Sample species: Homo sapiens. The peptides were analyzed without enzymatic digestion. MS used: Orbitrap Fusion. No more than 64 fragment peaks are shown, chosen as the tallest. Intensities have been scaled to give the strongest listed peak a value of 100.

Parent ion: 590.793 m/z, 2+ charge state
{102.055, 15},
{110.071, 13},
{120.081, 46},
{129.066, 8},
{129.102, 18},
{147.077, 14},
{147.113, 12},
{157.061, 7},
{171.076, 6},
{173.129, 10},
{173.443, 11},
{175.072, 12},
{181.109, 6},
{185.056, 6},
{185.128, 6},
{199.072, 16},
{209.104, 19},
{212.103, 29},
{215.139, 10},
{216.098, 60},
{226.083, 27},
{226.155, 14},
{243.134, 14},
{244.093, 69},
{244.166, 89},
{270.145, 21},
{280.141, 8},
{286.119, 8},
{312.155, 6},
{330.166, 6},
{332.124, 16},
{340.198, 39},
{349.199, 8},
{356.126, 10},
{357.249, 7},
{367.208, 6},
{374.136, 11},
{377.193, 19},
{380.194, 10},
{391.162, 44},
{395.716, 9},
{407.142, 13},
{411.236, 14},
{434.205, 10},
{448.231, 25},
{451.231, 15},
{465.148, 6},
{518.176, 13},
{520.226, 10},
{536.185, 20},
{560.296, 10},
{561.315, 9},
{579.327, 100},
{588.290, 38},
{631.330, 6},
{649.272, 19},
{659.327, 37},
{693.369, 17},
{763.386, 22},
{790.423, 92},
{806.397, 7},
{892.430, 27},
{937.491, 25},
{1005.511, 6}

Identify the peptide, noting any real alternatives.
NEFPNPAAHAL (prob. 99%)

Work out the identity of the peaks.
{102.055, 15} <imm(E)>,
{110.071, 13} <imm(H)>,
{120.081, 46} <imm(F)>,
{129.066, 8} <?>,
{129.102, 18} <?>,
{147.077, 14} <?>,
{147.113, 12} <?>,
{157.061, 7} <?>,
{171.076, 6} <?>,
{173.129, 10} <?>,
{173.443, 11} <?>,
{175.072, 12} <?>,
{181.109, 6} <int. AH-CO>,
{185.056, 6} <?>,
{185.128, 6} <y2-H2O>,
{199.072, 16} <?>,
{209.104, 19} <int. AH>,
{212.103, 29} <int. PN>,
{215.139, 10} <?>,
{216.098, 60} <a2>,
{226.083, 27} <b2-H2O>,
{226.155, 14} <?>,
{243.134, 14} <?>,
{244.093, 69} <b2>,
{244.166, 89} <?>,
{270.145, 21} <?>,
{280.141, 8} <int. AAH>,
{286.119, 8} <?>,
{312.155, 6} <?>,
{330.166, 6} <?>,
{332.124, 16} <?>,
{340.198, 39} <y3>,
{349.199, 8} <?>,
{356.126, 10} <?>,
{357.249, 7} <?>,
{367.208, 6} <?>,
{374.136, 11} <b3-NH3>,
{377.193, 19} <int. PAAH>,
{380.194, 10} <int. PNPA>,
{391.162, 44} <b3>,
{395.716, 9} <y8++>,
{407.142, 13} <?>,
{411.236, 14} <y4>,
{434.205, 10} <?>,
{448.231, 25} <int. PAAHA>,
{451.231, 15} <int. PNPAA>,
{465.148, 6} <?>,
{518.176, 13} <?>,
{520.226, 10} <?>,
{536.185, 20} <?>,
{560.296, 10} <?>,
{561.315, 9} <?>,
{579.327, 100} <y6>,
{588.290, 38} <int. PNPAAH>,
{631.330, 6} <?>,
{649.272, 19} <?>,
{659.327, 37} <?>,
{693.369, 17} <y7>,
{763.386, 22} <?>,
{790.423, 92} <y8>,
{806.397, 7} <?>,
{892.430, 27} <?>,
{937.491, 25} <y9>,
{1005.511, 6} <?>

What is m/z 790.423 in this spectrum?
The identity of the m/z 790.423 peak is y8: the last 8 residues (PNPAAHAL), charge 1+.

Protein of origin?
Mediator of RNA polymerase II transcription subunit 23 (MED23, Q9ULK4), residues 1095 to 1105.

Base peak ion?
m/z 579.327 is y6: the last 6 residues (PAAHAL), charge 1+.